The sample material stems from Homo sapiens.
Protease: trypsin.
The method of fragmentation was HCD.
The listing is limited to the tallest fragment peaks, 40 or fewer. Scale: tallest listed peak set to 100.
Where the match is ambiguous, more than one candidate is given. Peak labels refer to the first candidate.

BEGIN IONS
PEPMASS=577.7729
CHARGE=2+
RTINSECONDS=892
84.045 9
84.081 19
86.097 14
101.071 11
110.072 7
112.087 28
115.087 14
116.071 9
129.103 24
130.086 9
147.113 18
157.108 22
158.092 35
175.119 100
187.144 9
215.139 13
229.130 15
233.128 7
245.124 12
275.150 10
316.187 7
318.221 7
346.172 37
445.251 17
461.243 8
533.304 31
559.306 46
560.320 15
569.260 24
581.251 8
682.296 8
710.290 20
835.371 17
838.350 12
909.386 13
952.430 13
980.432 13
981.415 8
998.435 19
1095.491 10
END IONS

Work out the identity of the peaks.
y1 (175.119), y4 (445.251), y7 (835.371), y8 (998.435), b4 (581.251), b5 (710.290), b6 (838.350), b7 (909.386), b8 (980.432), y1-H2O (157.108), y1-NH3 (158.092), y2-NH3 (229.130), y8-NH3 (981.415), a5 (682.296), a8 (952.430), precursor-NH3^2+ (569.260), Imm-E-H2O (84.045), Imm-Q (101.071), Imm-R-NH3 (112.087)

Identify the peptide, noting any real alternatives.
RYTC[Carbamidomethyl]EQAAR - 99%

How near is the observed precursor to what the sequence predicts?
By calculation the m/z is 577.7722, which means an error of +1.2 ppm.

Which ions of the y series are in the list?
y1, y4, y7 and y8.